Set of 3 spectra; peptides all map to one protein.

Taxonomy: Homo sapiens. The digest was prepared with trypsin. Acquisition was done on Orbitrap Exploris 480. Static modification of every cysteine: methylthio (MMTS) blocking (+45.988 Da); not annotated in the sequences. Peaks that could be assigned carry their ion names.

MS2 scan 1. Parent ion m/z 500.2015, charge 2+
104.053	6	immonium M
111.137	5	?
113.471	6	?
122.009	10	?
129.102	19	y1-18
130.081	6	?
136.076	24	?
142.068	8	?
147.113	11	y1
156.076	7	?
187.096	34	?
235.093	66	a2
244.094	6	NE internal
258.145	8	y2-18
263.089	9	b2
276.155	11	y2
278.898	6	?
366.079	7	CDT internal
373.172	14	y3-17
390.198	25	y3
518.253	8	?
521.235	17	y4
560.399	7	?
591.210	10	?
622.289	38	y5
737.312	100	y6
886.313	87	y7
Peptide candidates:
* LCDTMNEK - high

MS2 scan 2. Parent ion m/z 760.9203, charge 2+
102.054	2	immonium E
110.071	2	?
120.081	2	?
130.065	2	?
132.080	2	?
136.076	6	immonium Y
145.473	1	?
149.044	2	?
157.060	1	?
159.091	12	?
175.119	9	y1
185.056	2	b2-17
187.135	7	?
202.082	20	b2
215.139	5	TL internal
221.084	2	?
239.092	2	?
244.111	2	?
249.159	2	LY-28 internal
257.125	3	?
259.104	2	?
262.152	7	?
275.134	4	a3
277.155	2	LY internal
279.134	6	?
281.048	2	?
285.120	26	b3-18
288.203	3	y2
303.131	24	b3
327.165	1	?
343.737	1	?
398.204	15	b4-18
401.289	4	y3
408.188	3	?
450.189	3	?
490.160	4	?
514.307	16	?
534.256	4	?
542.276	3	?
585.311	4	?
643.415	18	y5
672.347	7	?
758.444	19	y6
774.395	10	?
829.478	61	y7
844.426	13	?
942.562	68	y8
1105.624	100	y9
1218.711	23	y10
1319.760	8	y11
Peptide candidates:
* SNTLYLADEIIIR - high

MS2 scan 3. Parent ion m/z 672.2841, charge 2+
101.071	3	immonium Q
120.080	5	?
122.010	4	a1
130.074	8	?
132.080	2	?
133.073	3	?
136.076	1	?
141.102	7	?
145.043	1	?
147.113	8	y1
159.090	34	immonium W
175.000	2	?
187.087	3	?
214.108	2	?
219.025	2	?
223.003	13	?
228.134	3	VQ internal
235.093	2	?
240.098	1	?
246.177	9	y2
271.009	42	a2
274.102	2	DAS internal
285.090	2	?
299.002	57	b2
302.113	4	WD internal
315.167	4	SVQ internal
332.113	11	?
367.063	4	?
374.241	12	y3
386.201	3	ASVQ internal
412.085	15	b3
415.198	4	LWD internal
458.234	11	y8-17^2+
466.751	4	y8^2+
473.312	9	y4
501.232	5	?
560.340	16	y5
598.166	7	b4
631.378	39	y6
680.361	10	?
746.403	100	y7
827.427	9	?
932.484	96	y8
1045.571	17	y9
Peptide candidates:
* CCLWDASVQVK - high

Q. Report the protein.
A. Uromodulin (UMOD, P07911).

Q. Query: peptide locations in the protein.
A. CCLWDASVQVK (255-265), SNTLYLADEIIIR (403-415), LCDTMNEK (570-577).

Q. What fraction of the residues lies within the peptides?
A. 32 of 640 residues (5%).